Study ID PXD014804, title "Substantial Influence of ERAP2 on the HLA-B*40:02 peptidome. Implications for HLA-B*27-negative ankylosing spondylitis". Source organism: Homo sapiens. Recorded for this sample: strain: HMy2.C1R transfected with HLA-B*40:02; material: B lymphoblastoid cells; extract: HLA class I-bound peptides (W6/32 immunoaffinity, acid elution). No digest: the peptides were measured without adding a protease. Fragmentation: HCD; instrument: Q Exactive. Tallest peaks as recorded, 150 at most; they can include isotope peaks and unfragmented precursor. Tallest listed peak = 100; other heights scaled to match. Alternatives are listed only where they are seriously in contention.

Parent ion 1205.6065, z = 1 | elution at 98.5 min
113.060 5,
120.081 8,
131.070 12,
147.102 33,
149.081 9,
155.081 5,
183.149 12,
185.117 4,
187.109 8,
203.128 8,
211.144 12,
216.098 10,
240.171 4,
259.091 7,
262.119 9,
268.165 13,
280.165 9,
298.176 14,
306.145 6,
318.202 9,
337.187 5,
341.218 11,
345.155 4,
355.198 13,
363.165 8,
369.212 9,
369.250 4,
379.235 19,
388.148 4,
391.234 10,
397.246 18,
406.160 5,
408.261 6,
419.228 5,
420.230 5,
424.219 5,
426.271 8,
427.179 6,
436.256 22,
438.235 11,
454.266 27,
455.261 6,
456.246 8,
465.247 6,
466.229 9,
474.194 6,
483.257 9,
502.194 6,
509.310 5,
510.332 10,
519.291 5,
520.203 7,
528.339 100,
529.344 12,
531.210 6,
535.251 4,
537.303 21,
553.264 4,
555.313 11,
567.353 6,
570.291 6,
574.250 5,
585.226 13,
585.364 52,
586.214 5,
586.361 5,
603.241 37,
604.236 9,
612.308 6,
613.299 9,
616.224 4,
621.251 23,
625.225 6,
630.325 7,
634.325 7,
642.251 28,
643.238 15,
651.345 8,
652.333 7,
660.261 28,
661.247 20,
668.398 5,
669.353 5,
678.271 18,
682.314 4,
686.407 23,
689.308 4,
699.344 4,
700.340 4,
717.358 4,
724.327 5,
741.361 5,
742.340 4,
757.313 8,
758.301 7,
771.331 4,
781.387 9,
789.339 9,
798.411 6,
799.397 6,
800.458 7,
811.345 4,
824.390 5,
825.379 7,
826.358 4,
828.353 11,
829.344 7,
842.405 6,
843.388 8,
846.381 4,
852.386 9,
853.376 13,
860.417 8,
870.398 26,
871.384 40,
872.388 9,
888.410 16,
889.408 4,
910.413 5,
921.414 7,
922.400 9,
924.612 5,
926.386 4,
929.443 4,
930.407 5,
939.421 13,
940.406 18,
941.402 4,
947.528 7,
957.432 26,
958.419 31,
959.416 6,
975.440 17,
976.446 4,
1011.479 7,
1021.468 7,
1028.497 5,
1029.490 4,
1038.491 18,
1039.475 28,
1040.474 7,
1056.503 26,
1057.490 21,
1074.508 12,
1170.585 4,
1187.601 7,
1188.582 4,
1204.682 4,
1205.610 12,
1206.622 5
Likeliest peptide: EEFNTGPLSVL
Assignment confidence: 99%
Calculated monoisotopic mass: 1204.5976 Da; Error: +1.4 ppm; Bonds covered: 8 of 10; Source protein: Small nuclear ribonucleoprotein Sm D2 (SNRPD2, P62316); Measured neutral mass: 1204.599 Da
Fragment matches: 318.202 = y3, 528.339 = y5, 585.364 = y6, 686.407 = y7, 800.458 = y8, 947.528 = y9, 259.091 = b2, 406.160 = b3, 520.203 = b4, 621.251 = b5, 678.271 = b6, 888.410 = b8, 975.440 = b9, 1074.508 = b10, 510.332 = y5-H2O, 567.353 = y6-H2O, 668.398 = y7-H2O, 603.241 = b5-H2O, 660.261 = b6-H2O, 661.247 = b6-NH3, 757.313 = b7-H2O, 758.301 = b7-NH3, 870.398 = b8-H2O, 871.384 = b8-NH3, 957.432 = b9-H2O, 958.419 = b9-NH3, 1056.503 = b10-H2O, 1057.490 = b10-NH3, 860.417 = a8, 1187.601 = precursor-H2O, 1188.582 = precursor-NH3, 1205.610 = precursor, 155.081 = int GP, 183.149 = int PL-CO, 187.109 = int SV, 211.144 = int PL, 216.098 = int NT, 262.119 = int FN, 268.165 = int GPL, 280.165 = int PLS-H2O, 298.176 = int PLS, 345.155 = int FNT-H2O, 355.198 = int GPLS, 363.165 = int FNT, 369.212 = int TGPL, 397.246 = int PLSV, 120.081 = imm(F), 529.344 = y5 M+1, 872.388 = b8-NH3 M+1, 889.408 = b8 M+1, 959.416 = b9-NH3 M+1, 976.446 = b9 M+1, 1206.622 = precursor M+1